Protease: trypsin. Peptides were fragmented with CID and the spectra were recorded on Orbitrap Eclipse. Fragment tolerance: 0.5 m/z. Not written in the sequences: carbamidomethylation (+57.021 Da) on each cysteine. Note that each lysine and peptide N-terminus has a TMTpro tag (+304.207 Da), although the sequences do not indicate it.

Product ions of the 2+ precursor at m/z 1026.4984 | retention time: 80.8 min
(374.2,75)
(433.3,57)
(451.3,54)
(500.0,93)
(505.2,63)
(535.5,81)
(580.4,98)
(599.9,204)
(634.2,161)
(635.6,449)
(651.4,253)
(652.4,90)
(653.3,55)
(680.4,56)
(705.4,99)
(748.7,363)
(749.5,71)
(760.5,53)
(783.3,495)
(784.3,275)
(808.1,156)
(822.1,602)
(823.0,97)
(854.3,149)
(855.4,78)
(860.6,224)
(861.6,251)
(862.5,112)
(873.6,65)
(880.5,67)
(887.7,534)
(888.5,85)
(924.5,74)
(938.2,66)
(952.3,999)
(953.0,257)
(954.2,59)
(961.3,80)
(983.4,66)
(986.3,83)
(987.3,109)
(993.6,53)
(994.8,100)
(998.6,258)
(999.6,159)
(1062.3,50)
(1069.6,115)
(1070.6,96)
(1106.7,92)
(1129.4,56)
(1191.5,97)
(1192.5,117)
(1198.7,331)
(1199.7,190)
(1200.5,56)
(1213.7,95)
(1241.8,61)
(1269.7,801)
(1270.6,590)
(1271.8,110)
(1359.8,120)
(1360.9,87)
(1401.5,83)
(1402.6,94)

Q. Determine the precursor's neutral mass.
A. The value is 2050.982 Da, the product of (m/z − 1.00728) and 2.

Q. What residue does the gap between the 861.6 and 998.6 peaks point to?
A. The separation is 137.0, consistent with histidine (H) at residue mass 137.1.

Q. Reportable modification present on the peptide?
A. No, there is none to report.

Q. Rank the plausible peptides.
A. QFAPIHAEAPEFMEM [near certain]

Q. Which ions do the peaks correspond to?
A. 783.3 is y6 | 854.3 is y7 | 983.4 is y8 | 1191.5 is y10 | 1401.5 is y12 | 433.3 is b1 | 580.4 is b2 | 651.4 is b3 | 861.6 is b5 | 998.6 is b6 | 1069.6 is b7 | 535.5 is b7 2+ | 1198.7 is b8 | 599.9 is b8 2+ | 1269.7 is b9 | 635.6 is b9 2+ | 822.1 is b12 2+ | 887.7 is b13 2+ | 952.3 is b14 2+ | 748.7 is b11 2+ or b4 | 652.4 is b3 13C | 784.3 is y6 13C | 855.4 is y7 13C | 862.5 is b5 13C | 999.6 is b6 13C | 1070.6 is b7 13C | 1199.7 is b8 13C | 1270.6 is b9 13C

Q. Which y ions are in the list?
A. y6, y7, y8, y10 and y12.

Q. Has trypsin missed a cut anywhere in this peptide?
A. No missed sites.